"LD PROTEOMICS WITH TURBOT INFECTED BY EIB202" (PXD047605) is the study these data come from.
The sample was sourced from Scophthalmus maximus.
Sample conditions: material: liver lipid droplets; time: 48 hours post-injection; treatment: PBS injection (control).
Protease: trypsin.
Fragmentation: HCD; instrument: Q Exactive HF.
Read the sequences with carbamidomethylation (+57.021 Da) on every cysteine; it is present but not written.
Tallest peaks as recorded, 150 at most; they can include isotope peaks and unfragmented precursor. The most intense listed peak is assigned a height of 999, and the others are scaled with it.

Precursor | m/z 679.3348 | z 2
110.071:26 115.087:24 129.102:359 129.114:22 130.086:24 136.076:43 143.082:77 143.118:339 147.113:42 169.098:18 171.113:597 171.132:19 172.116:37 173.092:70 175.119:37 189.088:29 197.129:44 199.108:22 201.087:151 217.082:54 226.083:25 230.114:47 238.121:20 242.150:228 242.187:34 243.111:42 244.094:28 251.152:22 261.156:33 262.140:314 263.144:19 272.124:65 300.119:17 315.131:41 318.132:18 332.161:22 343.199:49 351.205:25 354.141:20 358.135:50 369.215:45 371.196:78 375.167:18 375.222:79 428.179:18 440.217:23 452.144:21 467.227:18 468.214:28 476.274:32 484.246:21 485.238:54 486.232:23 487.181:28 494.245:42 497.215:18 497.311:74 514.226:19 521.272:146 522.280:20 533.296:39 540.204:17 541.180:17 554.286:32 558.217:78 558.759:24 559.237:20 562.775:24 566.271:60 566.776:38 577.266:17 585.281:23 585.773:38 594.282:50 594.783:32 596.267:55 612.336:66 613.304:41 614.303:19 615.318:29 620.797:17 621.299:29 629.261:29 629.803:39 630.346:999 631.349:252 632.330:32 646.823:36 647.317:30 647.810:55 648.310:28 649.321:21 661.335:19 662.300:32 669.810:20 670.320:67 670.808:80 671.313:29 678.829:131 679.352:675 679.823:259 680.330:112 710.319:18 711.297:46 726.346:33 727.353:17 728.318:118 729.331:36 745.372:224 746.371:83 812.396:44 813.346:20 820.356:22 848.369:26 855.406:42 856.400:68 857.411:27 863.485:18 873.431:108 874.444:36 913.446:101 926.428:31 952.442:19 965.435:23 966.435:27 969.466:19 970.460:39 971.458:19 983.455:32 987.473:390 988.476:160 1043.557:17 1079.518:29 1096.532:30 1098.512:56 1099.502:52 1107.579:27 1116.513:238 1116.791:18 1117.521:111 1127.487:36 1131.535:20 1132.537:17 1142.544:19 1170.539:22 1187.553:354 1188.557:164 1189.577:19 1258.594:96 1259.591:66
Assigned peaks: 262.140 y(2) +KD | 375.222 y(3) +I | 476.274 y(4) +T | 533.296 y(5) +G | 630.346 y(6) +P | 745.372 y(7) +D | 873.431 y(8) +Q | 987.473 y(9) +N | 494.245 y(9)^2 | 1116.513 y(10) +E | 558.759 y(10)^2 | 1187.553 y(11) +A | 594.282 y(11)^2 | 1258.594 y(12) +A | 629.803 y(12)^2 | 171.113 b(2) +VA | 242.150 b(3) +A | 371.196 b(4) +E | 485.238 b(5) +N | 613.304 b(6) +Q | 728.318 b(7) +D | 983.455 b(10) +PGT | 1096.532 b(11) +I | 612.336 y(6)-H2O | 855.406 y(8)-H2O | 856.400 y(8)-NH3 | 969.466 y(9)-H2O | 970.460 y(9)-NH3 | 1098.512 y(10)-H2O | 1099.502 y(10)-NH3 | 1170.539 y(11)-NH3 | 585.281 y(11)-H2O^2 | 585.773 y(11)-NH3^2 | 620.797 y(12)-H2O^2 | 621.299 y(12)-NH3^2 | 467.227 b(5)-H2O | 468.214 b(5)-NH3 | 596.267 b(6)-NH3 | 710.319 b(7)-H2O | 711.297 b(7)-NH3 | 965.435 b(10)-H2O | 966.435 b(10)-NH3 | 1079.518 b(11)-NH3 | 143.118 a(2) | 343.199 a(4) | 670.320 precursor-H2O^2 | 670.808 precursor-NH3^2 | 115.087 AA-CO internal | 143.082 AA internal | 173.092 AE-CO internal | 201.087 AE internal | 226.083 EN-H2O internal | 242.187 IK internal | 243.111 NQ internal | 244.094 EN internal | 272.124 AAE internal | 315.131 AEN internal | 358.135 NQD internal | 369.215 PGTI internal | 487.181 ENQD internal | 497.311 PGTIK internal | 172.116 b(2)+i | 263.144 y(2)+i | 594.783 y(11)^2+i | 614.303 b(6)+i | 631.349 y(6)+i | 671.313 precursor-NH3^2+i | 746.371 y(7)+i | 857.411 y(8)-NH3+i | 971.458 y(9)-NH3+i | 988.476 y(9)+i | 1117.521 y(10)+i | 1188.557 y(11)+i | 1259.591 y(12)+i
Best match: VAAENQDPGTIKD
Confidence: almost certain, 99%
Chemical formula: C56H92N16O23; Calculated monoisotopic mass: 1356.6521 Da; Precursor mass error: +2.2 ppm; Cleavages seen: 11 of 12; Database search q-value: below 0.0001; Stretches of unproven order: K12-D13